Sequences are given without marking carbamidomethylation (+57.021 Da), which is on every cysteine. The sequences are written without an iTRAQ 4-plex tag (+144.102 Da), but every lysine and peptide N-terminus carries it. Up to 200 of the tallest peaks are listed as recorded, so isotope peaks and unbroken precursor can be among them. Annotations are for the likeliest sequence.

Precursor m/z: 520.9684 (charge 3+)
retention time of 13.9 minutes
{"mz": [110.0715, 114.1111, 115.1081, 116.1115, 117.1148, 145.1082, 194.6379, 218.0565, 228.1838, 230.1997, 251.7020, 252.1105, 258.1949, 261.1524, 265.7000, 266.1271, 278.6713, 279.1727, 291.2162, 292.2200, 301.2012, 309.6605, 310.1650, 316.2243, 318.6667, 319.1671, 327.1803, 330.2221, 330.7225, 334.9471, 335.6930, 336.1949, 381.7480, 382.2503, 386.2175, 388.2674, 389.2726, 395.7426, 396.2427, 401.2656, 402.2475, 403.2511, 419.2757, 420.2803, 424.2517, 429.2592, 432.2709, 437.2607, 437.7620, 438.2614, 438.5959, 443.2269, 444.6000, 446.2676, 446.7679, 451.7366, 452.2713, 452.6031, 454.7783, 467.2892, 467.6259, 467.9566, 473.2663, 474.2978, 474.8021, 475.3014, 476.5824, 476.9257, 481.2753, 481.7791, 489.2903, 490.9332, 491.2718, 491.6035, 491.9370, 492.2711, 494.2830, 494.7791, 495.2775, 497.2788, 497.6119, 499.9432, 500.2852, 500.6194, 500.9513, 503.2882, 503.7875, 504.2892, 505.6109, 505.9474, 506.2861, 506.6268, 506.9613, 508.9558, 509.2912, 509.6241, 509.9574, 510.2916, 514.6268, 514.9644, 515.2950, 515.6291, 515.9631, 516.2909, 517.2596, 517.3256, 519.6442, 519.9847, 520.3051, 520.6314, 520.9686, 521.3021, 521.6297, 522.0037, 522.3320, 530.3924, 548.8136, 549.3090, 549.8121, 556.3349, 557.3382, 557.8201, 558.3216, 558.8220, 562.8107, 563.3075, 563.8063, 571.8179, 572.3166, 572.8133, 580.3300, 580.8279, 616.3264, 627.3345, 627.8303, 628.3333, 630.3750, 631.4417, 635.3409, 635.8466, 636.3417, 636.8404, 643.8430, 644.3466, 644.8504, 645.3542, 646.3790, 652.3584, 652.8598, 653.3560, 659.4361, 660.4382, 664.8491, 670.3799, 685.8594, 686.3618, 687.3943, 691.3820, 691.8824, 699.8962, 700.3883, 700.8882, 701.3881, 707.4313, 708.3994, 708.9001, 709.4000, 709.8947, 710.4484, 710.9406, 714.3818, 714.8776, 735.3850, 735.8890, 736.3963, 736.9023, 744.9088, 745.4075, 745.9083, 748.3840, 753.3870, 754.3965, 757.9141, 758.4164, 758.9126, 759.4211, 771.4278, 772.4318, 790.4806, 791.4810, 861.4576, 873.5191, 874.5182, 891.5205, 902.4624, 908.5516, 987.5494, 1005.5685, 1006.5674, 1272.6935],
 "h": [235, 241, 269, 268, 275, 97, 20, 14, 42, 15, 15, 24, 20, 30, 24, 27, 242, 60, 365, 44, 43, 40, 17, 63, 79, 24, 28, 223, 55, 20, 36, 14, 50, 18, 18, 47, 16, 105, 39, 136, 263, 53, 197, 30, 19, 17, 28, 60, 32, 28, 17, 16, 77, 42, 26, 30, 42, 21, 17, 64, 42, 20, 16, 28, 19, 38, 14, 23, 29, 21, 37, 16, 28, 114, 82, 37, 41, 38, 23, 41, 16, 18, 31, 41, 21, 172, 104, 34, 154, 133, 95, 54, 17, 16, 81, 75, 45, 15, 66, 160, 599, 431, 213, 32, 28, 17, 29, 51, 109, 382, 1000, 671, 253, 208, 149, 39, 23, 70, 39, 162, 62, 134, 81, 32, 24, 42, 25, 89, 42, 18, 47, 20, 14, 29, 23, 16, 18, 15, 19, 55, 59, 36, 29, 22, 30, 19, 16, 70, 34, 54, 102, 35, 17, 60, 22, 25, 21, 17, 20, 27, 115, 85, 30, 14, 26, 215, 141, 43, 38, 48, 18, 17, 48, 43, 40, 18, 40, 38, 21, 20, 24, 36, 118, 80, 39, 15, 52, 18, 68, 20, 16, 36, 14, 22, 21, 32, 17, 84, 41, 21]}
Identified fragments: {"291.2162": "y1", "419.2757": "y2", "556.3349": "y3", "278.6713": "y3^2", "670.3799": "y4", "335.6930": "y4^2", "771.4278": "y5", "386.2175": "y5^2", "902.4624": "y6", "451.7366": "y6^2", "652.3584": "y8^2", "258.1949": "b1", "530.3924": "b2", "265.7000": "b2^2", "659.4361": "b3", "330.2221": "b3^2", "790.4806": "b4", "395.7426": "b4^2", "891.5205": "b5", "446.2676": "b5^2", "1005.5685": "b6", "503.2882": "b6^2", "571.8179": "b7^2", "635.8466": "b8^2", "401.2656": "y2-H2O", "402.2475": "y2-NH3", "327.1803": "y4-NH3^2", "754.3965": "y5-NH3", "443.2269": "y6-NH3^2", "643.8430": "y8-NH3^2", "873.5191": "b5-H2O", "437.2607": "b5-H2O^2", "987.5494": "b6-H2O", "494.2830": "b6-H2O^2", "562.8107": "b7-H2O^2", "563.3075": "b7-NH3^2", "627.3345": "b8-NH3^2", "230.1997": "a1", "631.4417": "a3", "514.9644": "precursor-H2O^3", "515.2950": "precursor-NH3^3", "520.9686": "precursor^3", "252.1105": "internal NH", "266.1271": "internal HQ", "110.0715": "H immonium", "145.1082": "tag ion", "114.1111": "reporter ion", "115.1081": "reporter ion", "116.1115": "reporter ion", "117.1148": "reporter ion", "279.1727": "y3^2+i", "292.2200": "y1+i", "330.7225": "b3^2+i", "336.1949": "y4^2+i", "396.2427": "b4^2+i", "403.2511": "y2-NH3+i", "420.2803": "y2+i", "437.7620": "b5-H2O^2+i", "438.2614": "b5-H2O^2+2i", "446.7679": "b5^2+i", "503.7875": "b6^2+i", "504.2892": "b6^2+2i", "515.6291": "precursor-NH3^3+i", "515.9631": "precursor-NH3^3+2i", "521.3021": "precursor^3+i", "557.3382": "y3+i", "563.8063": "b7-NH3^2+i", "572.3166": "b7^2+i", "572.8133": "b7^2+2i", "627.8303": "b8-NH3^2+i", "628.3333": "b8-NH3^2+2i", "644.3466": "y8-NH3^2+i", "644.8504": "y8-NH3^2+2i", "645.3542": "y8-NH3^2+3i", "652.8598": "y8^2+i", "653.3560": "y8^2+2i", "660.4382": "b3+i", "772.4318": "y5+i", "791.4810": "b4+i", "874.5182": "b5-H2O+i", "1006.5674": "b6+i"}
Candidate peptides:
1. LKEMTNHQK [very strong, 99%]
Modified residues: only the fixed ones | Molecular formula: C59[13C]9H117N18[15N]3O18S | Calculated mass: 1559.8819 Da | Precursor error: +0.9 ppm | Cleavages seen: 8 of 8 | Species: Homo sapiens

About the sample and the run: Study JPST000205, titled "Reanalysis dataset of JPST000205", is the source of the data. Taxon: Homo sapiens. Quantitative proteomics comparing a metastatic clone of the colorectal cancer cell line HCT116 with its non-metastatic parent clone. Samples were iTRAQ 4-plex labelled (metastatic: 116/117. Recorded for this sample: strain: HCT116; material: cells; health: colorectal cancer; itraq mix: metastatic clone (116, 117) vs non-metastatic parent clone (114, 115). Protein digestion was performed with trypsin. Spectra were acquired on LTQ Orbitrap Velos.